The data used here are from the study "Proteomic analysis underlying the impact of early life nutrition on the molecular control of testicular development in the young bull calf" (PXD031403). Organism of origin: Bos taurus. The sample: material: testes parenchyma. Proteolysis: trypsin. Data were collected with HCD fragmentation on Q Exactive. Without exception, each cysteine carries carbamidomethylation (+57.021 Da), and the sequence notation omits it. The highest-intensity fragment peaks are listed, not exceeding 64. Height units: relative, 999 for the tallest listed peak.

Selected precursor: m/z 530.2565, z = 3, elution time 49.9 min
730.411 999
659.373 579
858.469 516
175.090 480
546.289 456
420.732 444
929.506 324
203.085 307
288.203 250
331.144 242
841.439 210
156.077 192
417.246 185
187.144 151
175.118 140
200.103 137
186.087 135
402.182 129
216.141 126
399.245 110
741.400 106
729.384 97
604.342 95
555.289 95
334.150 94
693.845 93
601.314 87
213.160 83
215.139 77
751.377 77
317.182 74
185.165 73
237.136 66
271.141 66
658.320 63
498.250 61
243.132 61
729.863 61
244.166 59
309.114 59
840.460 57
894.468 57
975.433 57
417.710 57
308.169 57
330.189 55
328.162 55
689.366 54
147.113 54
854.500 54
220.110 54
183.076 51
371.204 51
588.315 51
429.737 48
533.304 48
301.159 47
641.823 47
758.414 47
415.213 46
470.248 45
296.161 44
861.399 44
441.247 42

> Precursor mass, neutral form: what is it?
(m/z − 1.00728) × 3 = 1587.748 Da.

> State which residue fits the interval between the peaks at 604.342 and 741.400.
The spacing of 137.058 matches histidine (H), whose residue mass is 137.059.

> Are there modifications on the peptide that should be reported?
The answer is no.

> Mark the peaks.
a2 at 175.090, y1 at 175.118, b2 at 203.085, y7(2+) at 371.204, y5 at 533.304, y6 at 604.342, y12(2+) at 658.320, y13(2+) at 693.845, y7 at 741.400

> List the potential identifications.
* MAASNMELHALSTGR, probability 0.99

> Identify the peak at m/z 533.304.
At m/z 533.304 the ion is y5, which denotes the last 5 residues (LSTGR), charge 1+.

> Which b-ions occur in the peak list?
b2.

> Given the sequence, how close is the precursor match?
The error is -1.3 ppm relative to the theoretical m/z of 530.2572.

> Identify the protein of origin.
Proteasome subunit beta type-10 (PSMB10, Q3T0T1), residues 97 to 111 (shared; other genes: 1).